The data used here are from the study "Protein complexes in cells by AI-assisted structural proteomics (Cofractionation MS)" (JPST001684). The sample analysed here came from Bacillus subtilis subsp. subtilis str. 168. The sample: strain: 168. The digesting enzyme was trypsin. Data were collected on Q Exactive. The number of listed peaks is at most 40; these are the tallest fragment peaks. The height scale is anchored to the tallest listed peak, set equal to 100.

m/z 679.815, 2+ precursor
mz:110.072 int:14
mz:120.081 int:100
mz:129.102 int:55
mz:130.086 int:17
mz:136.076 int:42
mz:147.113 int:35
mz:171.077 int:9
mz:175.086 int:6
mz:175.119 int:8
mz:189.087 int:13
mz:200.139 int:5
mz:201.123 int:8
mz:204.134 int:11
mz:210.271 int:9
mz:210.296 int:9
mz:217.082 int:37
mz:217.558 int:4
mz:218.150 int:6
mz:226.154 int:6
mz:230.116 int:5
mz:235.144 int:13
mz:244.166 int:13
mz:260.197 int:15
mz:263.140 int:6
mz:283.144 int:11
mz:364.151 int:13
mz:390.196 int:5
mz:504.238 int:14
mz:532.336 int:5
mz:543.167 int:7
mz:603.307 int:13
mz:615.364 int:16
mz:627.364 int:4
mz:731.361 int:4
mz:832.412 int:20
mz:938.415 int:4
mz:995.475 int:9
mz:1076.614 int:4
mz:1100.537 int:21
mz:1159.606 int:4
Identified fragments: immonium F = 120.081 | y1-H2O+ = 129.102 | immonium Y = 136.076 | b2+ = 217.082 | y1+ = 147.113 | y8+ = 832.412 | y1-NH3+ = 130.086 | y5+ = 504.238 | y6+ = 603.307 | a2+ = 189.087 | b3+ = 364.151 | y2+ = 204.134 | y9+ = 995.475 | y4+ = 390.196 | y7+ = 731.361
Candidates, best first:
- TDFYTQVNADGK (99%)
PTMs: none | Monoisotopic mass: 1357.6150 Da | Bonds covered: 9 of 11 | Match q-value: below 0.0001 | Species: Bacillus subtilis | Order not shown by the fragments: T1-D2, A9-D10